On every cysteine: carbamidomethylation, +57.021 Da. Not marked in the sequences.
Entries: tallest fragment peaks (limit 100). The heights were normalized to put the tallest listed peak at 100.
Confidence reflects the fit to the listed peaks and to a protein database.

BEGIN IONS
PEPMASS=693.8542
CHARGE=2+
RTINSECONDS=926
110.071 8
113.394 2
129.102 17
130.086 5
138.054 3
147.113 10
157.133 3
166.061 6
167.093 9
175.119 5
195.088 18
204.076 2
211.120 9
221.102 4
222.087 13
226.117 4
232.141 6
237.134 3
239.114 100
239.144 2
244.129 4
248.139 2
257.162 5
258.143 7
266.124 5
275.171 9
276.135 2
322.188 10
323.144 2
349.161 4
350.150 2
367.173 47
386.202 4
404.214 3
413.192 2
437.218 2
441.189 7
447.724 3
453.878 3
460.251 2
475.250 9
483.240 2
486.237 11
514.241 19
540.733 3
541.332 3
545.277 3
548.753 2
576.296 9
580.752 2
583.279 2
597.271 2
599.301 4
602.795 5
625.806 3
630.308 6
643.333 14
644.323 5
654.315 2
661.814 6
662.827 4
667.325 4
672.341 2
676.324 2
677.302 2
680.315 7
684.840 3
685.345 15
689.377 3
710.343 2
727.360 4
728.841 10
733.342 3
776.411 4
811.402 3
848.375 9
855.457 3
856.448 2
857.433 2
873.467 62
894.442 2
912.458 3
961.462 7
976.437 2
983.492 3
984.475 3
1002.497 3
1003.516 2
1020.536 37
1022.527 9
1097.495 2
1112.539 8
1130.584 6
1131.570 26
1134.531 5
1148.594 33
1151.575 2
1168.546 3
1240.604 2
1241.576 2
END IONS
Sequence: THQFPSLTAEQK
Chance of being right: 99%
Modifications: none; Error: -0.1 ppm; Intensity explained: 67%; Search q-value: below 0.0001; Neutral mass: 1385.694 Da; Order taken from the database: none
Peak assignments:
  239.11 b2
  873.47 y8
  367.17 b3
  1020.54 y9
  1148.59 y10
  1131.57 y10-NH3
  514.24 b4
  129.10 y1-H2O
  685.35 prec-NH3^2+
  643.33 y11^2+
  147.11 y1
  576.30 y5
  211.12 a2
  275.17 y2
  475.25 y4
  110.07 immonium H
  1112.54 b10
  258.14 y2-NH3
  680.32 b6-H2O
  1130.58 y10-H2O
  257.16 y2-H2O
  130.09 y1-NH3
  266.12 int HQ
  386.20 y3-H2O
  599.30 int PSLTAE
  349.16 b3-H2O
  221.10 b2-H2O
  776.41 y7
  811.40 b7
  689.38 y6
  983.49 b9
  404.21 y3
  447.72 b8-H2O^2+
  855.46 y8-H2O
  912.46 b8
  1003.52 y9-NH3
  856.45 y8-NH3
  413.19 int HQF
  894.44 b8-H2O
  1240.60 b11
  248.14 int QF-CO
  276.14 int QF

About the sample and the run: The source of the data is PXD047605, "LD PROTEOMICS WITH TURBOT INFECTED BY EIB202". The sample was taken from Scophthalmus maximus. Sample conditions: material: liver lipid droplets; time: 48 hours post-injection; treatment: PBS injection (control). Digested with trypsin. The instrument in this experiment was Q Exactive HF; ions were fragmented by HCD.